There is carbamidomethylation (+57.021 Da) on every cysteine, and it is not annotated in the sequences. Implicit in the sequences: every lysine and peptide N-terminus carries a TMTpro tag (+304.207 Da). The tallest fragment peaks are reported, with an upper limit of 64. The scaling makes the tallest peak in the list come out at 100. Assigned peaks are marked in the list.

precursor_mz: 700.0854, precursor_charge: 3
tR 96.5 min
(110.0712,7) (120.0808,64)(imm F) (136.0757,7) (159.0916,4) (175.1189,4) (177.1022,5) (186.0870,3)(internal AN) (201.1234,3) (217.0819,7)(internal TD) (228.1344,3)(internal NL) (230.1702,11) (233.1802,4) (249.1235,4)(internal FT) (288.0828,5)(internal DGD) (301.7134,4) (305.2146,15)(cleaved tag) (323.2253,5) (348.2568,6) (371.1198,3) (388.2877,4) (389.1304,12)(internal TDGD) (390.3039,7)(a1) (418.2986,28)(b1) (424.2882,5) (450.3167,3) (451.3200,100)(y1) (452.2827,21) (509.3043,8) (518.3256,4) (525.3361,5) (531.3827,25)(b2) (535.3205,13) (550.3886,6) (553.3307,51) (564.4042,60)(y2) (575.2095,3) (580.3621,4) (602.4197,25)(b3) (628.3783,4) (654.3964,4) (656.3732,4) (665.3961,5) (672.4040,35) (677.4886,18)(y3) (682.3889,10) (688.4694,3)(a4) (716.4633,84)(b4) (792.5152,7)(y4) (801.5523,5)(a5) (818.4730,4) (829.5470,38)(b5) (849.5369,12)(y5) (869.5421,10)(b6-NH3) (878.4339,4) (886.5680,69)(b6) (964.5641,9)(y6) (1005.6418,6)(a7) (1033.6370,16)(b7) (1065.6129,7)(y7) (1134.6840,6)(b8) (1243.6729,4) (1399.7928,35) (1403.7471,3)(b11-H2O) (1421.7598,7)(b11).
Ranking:
  IIANLGFTDGDLLK	99%
Elemental formula: C84[13C]14H162N18[15N]4O27
Precursor error: +0.6 ppm
Cleavages seen: 13 of 13
From protein: Glutamate receptor 2 (Gria2, P19491)
Taxon: Rattus norvegicus
Measured neutral mass: 2097.234 Da

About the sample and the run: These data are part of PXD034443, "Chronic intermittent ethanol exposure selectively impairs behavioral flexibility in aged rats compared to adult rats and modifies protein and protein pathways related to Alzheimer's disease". The analysed material came from Rattus norvegicus. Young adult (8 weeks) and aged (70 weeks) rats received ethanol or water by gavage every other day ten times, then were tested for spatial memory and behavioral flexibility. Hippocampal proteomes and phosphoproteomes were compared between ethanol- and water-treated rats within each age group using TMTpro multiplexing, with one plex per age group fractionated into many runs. Experimental condition: material: hippocampus; time: young adult (8 weeks old at start); tmt mix: ethanol gavage and water gavage rats; fraction: 14. Enzyme: trypsin. Acquisition instrument: Q Exactive HF.